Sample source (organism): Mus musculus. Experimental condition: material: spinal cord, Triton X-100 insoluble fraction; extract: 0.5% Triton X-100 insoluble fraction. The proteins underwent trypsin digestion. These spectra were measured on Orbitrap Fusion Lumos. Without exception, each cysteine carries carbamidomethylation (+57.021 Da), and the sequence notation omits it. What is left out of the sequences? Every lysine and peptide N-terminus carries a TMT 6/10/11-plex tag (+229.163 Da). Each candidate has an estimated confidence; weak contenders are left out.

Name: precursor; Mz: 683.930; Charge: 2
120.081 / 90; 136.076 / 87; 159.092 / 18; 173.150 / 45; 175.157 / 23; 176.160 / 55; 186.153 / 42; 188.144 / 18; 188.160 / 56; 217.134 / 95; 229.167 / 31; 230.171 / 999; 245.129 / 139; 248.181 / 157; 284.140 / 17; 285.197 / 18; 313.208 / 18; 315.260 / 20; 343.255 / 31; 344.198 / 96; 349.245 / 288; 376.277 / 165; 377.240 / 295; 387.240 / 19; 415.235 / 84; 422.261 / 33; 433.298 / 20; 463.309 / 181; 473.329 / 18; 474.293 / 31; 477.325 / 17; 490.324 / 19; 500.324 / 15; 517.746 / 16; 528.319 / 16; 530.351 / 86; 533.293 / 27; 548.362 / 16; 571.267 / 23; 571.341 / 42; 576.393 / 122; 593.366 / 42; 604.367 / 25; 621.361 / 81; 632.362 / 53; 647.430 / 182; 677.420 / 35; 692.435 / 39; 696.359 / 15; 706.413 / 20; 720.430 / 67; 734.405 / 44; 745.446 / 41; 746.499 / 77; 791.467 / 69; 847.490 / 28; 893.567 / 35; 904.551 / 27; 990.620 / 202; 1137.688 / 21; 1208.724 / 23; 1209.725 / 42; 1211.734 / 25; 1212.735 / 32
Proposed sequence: FPFVALSK (99%)
Elemental formula: C62[13C]8H109N11[15N]2O14
Backbone bonds with an ion: 7 of 7
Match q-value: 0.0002
Observed mass: 1365.845 Da
Order not shown by the fragments: none
Peak labels: 120.081 imm. F, 217.134 int. PF-CO, 230.171 tag ion, 245.129 int. PF, 344.198 int. PFV, 349.245 a1, 376.277 y1, 377.240 b1, 415.235 int. PFVA, 463.309 y2, 474.293 b2, 528.319 int. PFVAL, 576.393 y3, 593.366 a3, 621.361 b3, 647.430 y4, 692.435 a4, 720.430 b4, 746.499 y5, 791.467 b5, 893.567 y6, 904.551 b6, 990.620 y7